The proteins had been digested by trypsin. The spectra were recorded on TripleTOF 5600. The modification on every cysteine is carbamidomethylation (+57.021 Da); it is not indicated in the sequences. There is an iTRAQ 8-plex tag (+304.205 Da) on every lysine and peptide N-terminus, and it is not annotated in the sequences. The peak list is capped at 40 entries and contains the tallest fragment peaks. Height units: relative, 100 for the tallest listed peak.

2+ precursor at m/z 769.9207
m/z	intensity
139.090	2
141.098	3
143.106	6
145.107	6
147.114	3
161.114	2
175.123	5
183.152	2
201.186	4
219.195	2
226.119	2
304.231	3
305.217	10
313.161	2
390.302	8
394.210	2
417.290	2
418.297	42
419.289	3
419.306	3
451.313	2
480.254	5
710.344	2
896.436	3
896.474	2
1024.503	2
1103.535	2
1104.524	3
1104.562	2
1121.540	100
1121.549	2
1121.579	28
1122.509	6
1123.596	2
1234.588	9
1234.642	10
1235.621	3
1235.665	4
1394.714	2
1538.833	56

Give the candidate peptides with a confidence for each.
IPQSVTEASFR, probability 99%

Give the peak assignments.
- y4, 480.254
- y6, 710.344
- y8, 896.436
- y9, 1024.503
- y10, 1121.549
- b1, 418.297
- y10-H2O, 1103.535
- y10-NH3, 1104.524
- a1, 390.302
- parent, 1538.833

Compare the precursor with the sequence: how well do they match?
Theory gives m/z 769.9276; the error is then -9.0 ppm.

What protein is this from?
RRM domain-containing protein (Ahy_B05g079566, A0A444ZAA2), residues 527 to 537; the same sequence is also encoded elsewhere (other genes: 3).